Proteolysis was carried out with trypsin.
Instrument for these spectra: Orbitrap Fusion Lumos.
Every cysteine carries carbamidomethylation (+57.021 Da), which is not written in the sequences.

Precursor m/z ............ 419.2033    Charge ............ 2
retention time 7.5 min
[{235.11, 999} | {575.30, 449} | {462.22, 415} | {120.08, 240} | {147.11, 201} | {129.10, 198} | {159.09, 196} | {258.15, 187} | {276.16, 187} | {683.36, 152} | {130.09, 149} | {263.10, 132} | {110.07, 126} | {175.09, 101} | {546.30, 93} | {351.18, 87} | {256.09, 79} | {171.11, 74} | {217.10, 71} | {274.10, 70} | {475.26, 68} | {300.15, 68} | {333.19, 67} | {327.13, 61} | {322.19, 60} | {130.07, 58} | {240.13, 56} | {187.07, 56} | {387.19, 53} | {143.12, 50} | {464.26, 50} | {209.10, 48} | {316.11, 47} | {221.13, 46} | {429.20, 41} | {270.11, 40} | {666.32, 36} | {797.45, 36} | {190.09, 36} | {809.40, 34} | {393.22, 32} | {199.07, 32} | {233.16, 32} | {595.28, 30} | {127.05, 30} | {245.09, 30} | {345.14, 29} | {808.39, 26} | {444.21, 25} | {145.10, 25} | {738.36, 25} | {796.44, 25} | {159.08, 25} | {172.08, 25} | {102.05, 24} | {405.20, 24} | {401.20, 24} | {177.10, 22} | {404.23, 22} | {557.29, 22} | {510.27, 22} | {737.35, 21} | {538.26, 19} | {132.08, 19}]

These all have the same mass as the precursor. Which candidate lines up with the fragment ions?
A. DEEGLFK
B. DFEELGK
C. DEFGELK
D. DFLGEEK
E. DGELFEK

D fits best. In terms of matched b and y ions, the counts are 1 for A, 3 for B, 1 for C, 6 for D and 2 for E.

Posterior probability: 98%
Ions assigned: {"102.05": "Imm-E", "120.08": "Imm-F", "129.10": "y1-H2O", "130.09": "y1-NH3", "143.12": "int LG-CO", "147.11": "y1", "159.08": "int GE-CO", "171.11": "int LG", "187.07": "int GE", "235.11": "a2", "245.09": "b2-H2O", "258.15": "y2-H2O", "263.10": "b2", "276.16": "y2", "300.15": "int LGE", "316.11": "int GEE", "387.19": "y3-H2O", "405.20": "y3", "429.20": "int LGEE", "444.21": "y4-H2O", "462.22": "y4", "557.29": "y5-H2O", "575.30": "y5"}